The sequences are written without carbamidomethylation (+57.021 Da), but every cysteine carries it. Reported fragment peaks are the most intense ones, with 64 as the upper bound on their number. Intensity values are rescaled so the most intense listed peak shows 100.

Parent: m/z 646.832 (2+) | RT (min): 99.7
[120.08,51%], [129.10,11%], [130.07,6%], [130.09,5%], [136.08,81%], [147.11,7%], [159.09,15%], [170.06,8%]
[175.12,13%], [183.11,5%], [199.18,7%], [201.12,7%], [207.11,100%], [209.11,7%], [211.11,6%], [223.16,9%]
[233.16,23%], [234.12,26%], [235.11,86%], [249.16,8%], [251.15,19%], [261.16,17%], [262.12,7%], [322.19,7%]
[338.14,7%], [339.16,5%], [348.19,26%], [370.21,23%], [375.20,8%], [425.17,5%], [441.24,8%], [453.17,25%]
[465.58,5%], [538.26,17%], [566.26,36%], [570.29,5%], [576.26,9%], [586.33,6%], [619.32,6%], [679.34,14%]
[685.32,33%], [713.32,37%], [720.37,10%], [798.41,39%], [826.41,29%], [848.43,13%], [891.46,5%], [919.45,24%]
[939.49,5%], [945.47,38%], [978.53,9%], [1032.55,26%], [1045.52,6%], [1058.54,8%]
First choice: AYIFIDEAHIT
Match confidence: confident, 99%
Calculated mass: 1291.6449 Da
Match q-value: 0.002
Source protein: Alpha-2-macroglobulin (A2M, P01023)
Protein positions: 1054-1064
Neutral mass: 1291.649 Da
Termini: one end was not made by the enzyme
Stretches of unproven order: A1-Y2, H9-T11
Peak assignments: 120.08: immonium F; 136.08: immonium Y; 207.11: a2+; 209.11: int. AH; 223.16: int. HI-CO; 233.16: int. IF-CO; 235.11: b2+; 251.15: int. HI; 261.16: int. IF; 322.19: int. AHI; 348.19: b3+; 370.21: y3+; 441.24: y4+; 453.17: int. DEAH; 570.29: y5+; 685.32: y6+; 798.41: y7+; 945.47: y8+; 1058.54: y9+

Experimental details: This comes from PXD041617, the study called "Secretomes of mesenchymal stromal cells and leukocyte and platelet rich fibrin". Origin (species): Homo sapiens. The sample: material: L-PRF conditioned medium; extract: conditioned medium, 3 kDa ultrafiltration. The protease here was trypsin. MS instrument: LTQ Orbitrap Elite | fragmentation: HCD.